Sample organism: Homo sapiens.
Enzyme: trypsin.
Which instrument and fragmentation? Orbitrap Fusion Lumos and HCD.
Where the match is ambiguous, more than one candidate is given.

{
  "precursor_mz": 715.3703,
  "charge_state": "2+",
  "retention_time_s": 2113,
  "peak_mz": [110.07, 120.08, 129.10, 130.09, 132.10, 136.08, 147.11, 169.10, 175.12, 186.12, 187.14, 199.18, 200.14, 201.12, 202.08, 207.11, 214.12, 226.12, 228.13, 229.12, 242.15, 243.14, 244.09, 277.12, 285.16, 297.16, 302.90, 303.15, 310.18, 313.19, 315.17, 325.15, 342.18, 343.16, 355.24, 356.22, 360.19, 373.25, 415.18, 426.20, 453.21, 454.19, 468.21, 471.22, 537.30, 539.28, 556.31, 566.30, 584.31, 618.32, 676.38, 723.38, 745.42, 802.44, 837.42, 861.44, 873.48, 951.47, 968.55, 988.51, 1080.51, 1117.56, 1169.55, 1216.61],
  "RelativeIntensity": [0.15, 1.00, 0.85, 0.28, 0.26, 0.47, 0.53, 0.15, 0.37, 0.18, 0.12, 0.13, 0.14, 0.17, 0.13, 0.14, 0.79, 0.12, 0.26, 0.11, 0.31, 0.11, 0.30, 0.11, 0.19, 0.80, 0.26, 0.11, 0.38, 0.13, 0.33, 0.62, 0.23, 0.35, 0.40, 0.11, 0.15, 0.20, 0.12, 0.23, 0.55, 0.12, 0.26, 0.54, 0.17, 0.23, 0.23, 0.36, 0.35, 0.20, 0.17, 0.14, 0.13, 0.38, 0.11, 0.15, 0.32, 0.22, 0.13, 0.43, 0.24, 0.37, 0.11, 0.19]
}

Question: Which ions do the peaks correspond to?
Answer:
132.10,y(1)
745.42,y(7)
802.44,y(8)
873.48,y(9)
988.51,y(10)
1117.56,y(11)
1216.61,y(12)
214.12,b(2)
313.19,b(3)
186.12,a(2)

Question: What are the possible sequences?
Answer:
- VNVEDAGGETLGRL, probability 99%

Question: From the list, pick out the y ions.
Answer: y1, y7, y8, y9, y10, y11 and y12.

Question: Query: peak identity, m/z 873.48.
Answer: What appears at m/z 873.48 is y(9), namely the last 9 residues (AGGETLGRL), charge 1+.